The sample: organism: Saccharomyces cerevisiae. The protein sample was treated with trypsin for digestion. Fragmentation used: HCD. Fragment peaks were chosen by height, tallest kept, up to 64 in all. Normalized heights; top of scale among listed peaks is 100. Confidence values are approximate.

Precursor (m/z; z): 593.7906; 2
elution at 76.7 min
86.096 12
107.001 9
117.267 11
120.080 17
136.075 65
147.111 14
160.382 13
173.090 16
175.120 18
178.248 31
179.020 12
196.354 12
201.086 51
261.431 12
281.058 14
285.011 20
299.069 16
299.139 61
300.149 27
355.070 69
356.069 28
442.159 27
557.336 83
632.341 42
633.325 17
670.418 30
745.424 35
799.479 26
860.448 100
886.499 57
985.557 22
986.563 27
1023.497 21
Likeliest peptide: YYDLSIQER
Posterior probability: 99%
Chemical formula: C53H79N13O18 | Calculated monoisotopic mass: 1185.5666 Da | Precursor error: +0.0 ppm | Share of listed intensity explained: 38% | Backbone bonds with an ion: 5 of 8 | Order not fixed by the main ion series: S5-E8
Fragment ions: 86.096 -> L/I immonium, 136.075 -> Y immonium, 175.120 -> y1, 299.139 -> a2, 442.159 -> b3, 632.341 -> y5, 745.424 -> y6, 860.448 -> y7, 1023.497 -> y8